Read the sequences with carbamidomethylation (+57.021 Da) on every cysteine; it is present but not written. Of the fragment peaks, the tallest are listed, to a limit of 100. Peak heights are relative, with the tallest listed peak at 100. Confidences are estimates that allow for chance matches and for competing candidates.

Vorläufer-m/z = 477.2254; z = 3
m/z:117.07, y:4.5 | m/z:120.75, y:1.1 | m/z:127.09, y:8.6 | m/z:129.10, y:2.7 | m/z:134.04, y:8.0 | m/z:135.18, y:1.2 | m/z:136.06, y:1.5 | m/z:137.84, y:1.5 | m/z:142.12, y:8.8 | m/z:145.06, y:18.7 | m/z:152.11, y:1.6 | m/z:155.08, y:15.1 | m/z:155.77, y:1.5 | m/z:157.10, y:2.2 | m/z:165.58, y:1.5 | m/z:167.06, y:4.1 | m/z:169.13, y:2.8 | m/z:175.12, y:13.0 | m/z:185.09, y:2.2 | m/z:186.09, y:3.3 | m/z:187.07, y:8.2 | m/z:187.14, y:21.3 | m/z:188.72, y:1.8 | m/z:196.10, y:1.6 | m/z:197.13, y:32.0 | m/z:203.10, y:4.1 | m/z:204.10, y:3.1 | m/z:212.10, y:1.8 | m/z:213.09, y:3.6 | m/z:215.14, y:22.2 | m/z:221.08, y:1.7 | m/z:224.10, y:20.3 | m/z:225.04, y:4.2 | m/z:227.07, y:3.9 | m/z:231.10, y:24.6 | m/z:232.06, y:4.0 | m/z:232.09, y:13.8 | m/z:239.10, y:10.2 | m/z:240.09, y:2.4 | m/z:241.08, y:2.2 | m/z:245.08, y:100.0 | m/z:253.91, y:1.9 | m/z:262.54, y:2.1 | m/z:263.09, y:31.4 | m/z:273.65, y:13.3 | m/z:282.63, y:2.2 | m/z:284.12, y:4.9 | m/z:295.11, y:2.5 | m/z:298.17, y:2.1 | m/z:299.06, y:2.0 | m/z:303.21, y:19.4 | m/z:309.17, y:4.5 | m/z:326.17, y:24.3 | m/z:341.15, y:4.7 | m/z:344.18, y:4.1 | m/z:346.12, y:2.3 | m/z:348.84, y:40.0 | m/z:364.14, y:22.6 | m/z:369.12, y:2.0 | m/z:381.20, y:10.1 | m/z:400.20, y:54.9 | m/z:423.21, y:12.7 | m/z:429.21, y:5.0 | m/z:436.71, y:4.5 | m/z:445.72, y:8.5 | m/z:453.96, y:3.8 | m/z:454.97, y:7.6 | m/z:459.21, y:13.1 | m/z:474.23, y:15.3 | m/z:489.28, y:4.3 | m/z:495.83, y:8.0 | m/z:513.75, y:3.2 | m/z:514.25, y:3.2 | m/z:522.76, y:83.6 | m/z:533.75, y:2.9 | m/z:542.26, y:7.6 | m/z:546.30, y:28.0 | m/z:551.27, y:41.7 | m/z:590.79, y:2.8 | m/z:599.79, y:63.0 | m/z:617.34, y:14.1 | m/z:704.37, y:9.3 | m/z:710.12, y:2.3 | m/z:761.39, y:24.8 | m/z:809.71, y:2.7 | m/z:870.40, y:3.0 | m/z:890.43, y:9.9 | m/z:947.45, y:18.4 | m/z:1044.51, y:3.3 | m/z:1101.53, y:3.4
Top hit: SGSPGPGEGSAGGEKR (confidence 99%)
Mods: none | Formula: C56H92N20O24 | Calculated monoisotopic mass: 1428.6593 Da | Intensity explained: 53% | Backbone bonds with an ion: 13 of 15 | Protein: Transcription intermediary factor 1-beta (TRIM28, Q13263) | Organism: Homo sapiens | Residues the ladder does not order: S1-G2, G13-E14
What each peak is: 117.07 a(2), 127.09 PG-CO internal, 145.06 b(2), 152.11 y(2)++, 155.08 PG internal, 157.10 SP-CO internal, 175.12 y(1), 185.09 SP internal, 186.09 AGG internal, 187.07 GE internal, 204.10 a(3), 212.10 GPG internal, 232.09 b(3), 273.65 y(5)++, 284.12 PGE internal, 303.21 y(2), 309.17 y(6)++, 341.15 GPGE internal, 381.20 y(8)++, 400.20 y(13)+++, 429.21 y(14)+++, 436.71 y(9)-H2O++, 445.72 y(9)++, 474.23 y(10)++, 489.28 y(4), 513.75 y(11)-H2O++, 514.25 y(11)-NH3++, 522.76 y(11)++, 542.26 y(12)-H2O++, 546.30 y(5), 551.27 y(12)++, 590.79 y(13)-H2O++, 599.79 y(13)++, 617.34 y(6), 704.37 y(7), 761.39 y(8), 890.43 y(9), 947.45 y(10), 1044.51 y(11), 1101.53 y(12)

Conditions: Species of origin: Homo sapiens. Fragmented using HCD.